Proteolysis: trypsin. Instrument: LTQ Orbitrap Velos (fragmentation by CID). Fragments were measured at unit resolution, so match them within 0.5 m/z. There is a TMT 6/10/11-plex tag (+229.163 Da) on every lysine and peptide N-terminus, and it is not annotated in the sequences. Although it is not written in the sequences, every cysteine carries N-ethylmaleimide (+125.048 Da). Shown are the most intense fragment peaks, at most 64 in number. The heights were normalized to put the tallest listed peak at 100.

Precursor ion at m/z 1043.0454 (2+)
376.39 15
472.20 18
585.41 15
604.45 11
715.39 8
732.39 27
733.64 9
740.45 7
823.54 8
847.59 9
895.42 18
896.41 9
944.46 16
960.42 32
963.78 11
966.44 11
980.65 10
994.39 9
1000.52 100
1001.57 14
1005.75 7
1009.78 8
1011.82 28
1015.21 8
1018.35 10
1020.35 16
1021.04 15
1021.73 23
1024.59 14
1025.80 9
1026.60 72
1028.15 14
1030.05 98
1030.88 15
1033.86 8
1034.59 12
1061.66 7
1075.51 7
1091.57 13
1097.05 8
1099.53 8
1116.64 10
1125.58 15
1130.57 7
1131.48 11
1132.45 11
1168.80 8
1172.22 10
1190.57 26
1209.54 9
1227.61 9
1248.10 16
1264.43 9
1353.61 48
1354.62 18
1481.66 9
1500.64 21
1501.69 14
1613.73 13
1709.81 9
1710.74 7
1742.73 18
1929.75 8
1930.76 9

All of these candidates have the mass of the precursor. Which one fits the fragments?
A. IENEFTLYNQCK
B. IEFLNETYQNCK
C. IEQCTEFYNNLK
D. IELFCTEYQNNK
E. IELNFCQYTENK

Select D (IELFCTEYQNNK). b and y ions matched: 12 for A, 11 for B, 5 for C, 17 for D and 8 for E.

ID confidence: 99%
Matched peaks: 376.39 [y1] | 604.45 [y3] | 895.42 [y5] | 1024.59 [y6] | 1125.58 [y7] | 1353.61 [y8] | 1500.64 [y9] | 1613.73 [y10] | 1742.73 [y11] | 472.20 [b2] | 585.41 [b3] | 960.42 [b5] | 1061.66 [b6] | 1190.57 [b7] | 1481.66 [b9] | 1709.81 [b11] | 732.39 [y4 or b4] | 1033.86 [precursor-H2O++] | 896.41 [y5 13C] | 1354.62 [y8 13C] | 1501.69 [y9 13C] | 1710.74 [b11 13C]